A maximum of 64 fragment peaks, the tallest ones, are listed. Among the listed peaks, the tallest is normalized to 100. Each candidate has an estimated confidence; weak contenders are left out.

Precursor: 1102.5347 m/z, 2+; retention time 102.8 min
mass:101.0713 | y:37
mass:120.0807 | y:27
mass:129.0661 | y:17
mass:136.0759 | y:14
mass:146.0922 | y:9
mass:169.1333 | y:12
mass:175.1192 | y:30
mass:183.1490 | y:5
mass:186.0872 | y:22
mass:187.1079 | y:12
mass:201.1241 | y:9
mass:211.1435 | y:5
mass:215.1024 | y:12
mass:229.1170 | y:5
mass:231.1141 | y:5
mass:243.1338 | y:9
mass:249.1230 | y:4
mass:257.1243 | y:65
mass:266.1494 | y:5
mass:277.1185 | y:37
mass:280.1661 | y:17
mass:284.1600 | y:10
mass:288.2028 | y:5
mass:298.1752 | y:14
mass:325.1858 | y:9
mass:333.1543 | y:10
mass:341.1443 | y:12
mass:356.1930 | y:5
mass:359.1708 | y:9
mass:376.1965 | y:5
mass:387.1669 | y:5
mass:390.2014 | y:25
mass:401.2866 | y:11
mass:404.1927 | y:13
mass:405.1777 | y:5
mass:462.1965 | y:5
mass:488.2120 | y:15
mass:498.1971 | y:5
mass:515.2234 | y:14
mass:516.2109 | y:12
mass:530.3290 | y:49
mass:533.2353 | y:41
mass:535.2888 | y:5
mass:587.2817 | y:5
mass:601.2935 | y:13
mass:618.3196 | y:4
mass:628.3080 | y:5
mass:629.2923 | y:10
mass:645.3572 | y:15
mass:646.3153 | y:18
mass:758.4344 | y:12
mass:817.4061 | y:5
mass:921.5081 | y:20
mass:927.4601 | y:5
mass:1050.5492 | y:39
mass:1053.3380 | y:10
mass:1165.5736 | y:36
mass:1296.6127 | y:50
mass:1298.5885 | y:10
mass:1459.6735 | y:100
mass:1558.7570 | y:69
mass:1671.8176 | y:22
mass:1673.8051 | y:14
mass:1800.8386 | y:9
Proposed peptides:
1. AGQFEIVYMDEYIDELLR [confident]
Modified residues: none | Chemical formula: C100H150N22O32S | Calculated mass: 2203.0507 Da | Mass error: +1.9 ppm | Explained intensity: 79% | Bond coverage: 16 of 17 | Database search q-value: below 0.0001 | Protein match: Pre-mRNA-splicing factor 38 (Prp38, Q7JVL3) | Protein positions: 136-153 | Taxon: Drosophila melanogaster | Order not fixed by the main ion series: A1-G2
Identified fragments: 101.0713 -> a2+, 120.0807 -> Imm-F, 129.0661 -> b2+, 136.0759 -> Imm-Y, 175.1192 -> y1+, 186.0872 -> internal-GQ, 201.1241 -> internal-ID-CO, 229.1170 -> internal-ID, 243.1338 -> internal-EI, 249.1230 -> internal-FE-CO, 257.1243 -> b3+, 277.1185 -> internal-FE, 288.2028 -> y2+, 333.1543 -> internal-GQF, 376.1965 -> a4+, 387.1669 -> b4-NH3+, 390.2014 -> internal-FEI, 401.2866 -> y3+, 404.1927 -> b4+, 405.1777 -> internal-QFE, 462.1965 -> internal-GQFE, 515.2234 -> b5-H2O+, 516.2109 -> b5-NH3+, 530.3290 -> y4+, 533.2353 -> b5+, 618.3196 -> a6+, 628.3080 -> b6-H2O+, 629.2923 -> b6-NH3+, 645.3572 -> y5+, 646.3153 -> b6+, 758.4344 -> y6+, 921.5081 -> y7+, 1050.5492 -> y8+, 1165.5736 -> y9+, 1296.6127 -> y10+, 1459.6735 -> y11+, 1558.7570 -> y12+, 1671.8176 -> y13+

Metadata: Material from Drosophila melanogaster was analysed. enzyme=trypsin. For these measurements the instrument was Q Exactive and fragmentation was done by HCD.